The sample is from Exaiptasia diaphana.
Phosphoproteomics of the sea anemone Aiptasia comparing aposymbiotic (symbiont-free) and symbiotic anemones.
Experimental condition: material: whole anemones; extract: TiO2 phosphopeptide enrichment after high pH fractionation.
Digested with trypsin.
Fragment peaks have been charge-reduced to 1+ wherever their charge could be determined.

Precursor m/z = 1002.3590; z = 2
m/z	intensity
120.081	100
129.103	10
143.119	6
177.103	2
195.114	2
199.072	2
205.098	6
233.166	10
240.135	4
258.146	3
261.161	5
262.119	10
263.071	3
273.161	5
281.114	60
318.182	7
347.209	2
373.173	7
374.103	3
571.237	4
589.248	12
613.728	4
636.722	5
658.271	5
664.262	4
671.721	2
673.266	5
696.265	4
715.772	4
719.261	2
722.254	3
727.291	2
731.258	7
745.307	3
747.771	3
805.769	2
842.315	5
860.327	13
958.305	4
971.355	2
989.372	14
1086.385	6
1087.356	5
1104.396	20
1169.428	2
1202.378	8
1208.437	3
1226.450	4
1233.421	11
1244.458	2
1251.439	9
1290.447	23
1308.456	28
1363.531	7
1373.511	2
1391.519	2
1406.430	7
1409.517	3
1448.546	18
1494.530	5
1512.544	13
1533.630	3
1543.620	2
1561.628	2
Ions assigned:
281.114,y2 +FD
258.146,b2 +KE
373.173,b3 +D
589.248,b5 +SE
958.305,b8 +S[+79.9663]SD
1087.356,b9 +E
1202.378,b10 +D
1406.430,b12 +M[+15.9949]G
805.769,b14^2+ +FG
240.135,b2-H2O
571.237,b5-H2O
658.271,b6-H3PO4
745.307,b7-H3PO4
860.327,b8-H3PO4
989.372,b9-H3PO4
1104.396,b10-H3PO4
1251.439,b11-H3PO4
1308.456,b12-H3PO4
1512.544,b14-H3PO4
177.103,internal-GF-CO
205.098,internal-GF
233.166,internal-LF-CO
261.161,internal-LF
262.119,internal-GFG
263.071,internal-DM[+15.9949]
318.182,internal-FGL
120.081,imm F
Assignment: KEDSES[+79.9663]SDEDM[+15.9949]GFGLFD - 70%; or KEDSESS[+79.9663]DEDM[+15.9949]GFGLFD - 20%; or KEDS[+79.9663]ESSDEDM[+15.9949]GFGLFD - 5%
Localization is not certain.
Protein: Large ribosomal subunit protein P2 (A0A913Y944) | Organism: Exaiptasia diaphana